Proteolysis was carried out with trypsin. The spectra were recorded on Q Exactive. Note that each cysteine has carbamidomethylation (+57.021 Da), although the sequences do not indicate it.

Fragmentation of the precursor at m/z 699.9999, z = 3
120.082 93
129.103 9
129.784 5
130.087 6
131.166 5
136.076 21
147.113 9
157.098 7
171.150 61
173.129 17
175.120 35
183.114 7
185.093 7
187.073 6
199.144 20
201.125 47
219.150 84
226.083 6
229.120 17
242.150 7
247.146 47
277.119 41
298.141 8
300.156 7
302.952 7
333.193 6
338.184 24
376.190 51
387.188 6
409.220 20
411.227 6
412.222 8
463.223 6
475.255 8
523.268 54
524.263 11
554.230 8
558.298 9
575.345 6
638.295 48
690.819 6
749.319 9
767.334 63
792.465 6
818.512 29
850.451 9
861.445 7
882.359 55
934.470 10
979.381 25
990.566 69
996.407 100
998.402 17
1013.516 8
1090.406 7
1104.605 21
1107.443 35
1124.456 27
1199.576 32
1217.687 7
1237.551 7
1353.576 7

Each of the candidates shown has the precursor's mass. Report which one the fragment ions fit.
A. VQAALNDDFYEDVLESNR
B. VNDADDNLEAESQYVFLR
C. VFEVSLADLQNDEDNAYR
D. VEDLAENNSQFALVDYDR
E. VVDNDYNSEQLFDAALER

It's C: VFEVSLADLQNDEDNAYR. Per candidate, the matched b and y ions number 2 for A, 1 for B, 14 for C, 2 for D and 2 for E.

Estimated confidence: firm
Fragment matches: 120.082 immonium F; 136.076 immonium Y; 173.129 internal-SL-CO; 175.120 y1; 183.114 internal-SL-H2O; 187.073 internal-AD; 201.125 internal-SL; 219.150 a2; 229.120 internal-EV; 242.150 internal-LQ; 247.146 b2; 277.119 internal-FE; 300.156 internal-LAD; 338.184 y2; 376.190 b3; 387.188 internal-SLAD; 409.220 y3; 463.223 internal-FEVS; 475.255 b4; 523.268 y4; 554.230 y9-NH3 2+; 638.295 y5; 749.319 y6-H2O; 767.334 y6; 861.445 b8; 882.359 y7; 979.381 y8-NH3; 996.407 y8; 1107.443 y9-NH3; 1124.456 y9; 1199.576 b11-NH3; 1237.551 y10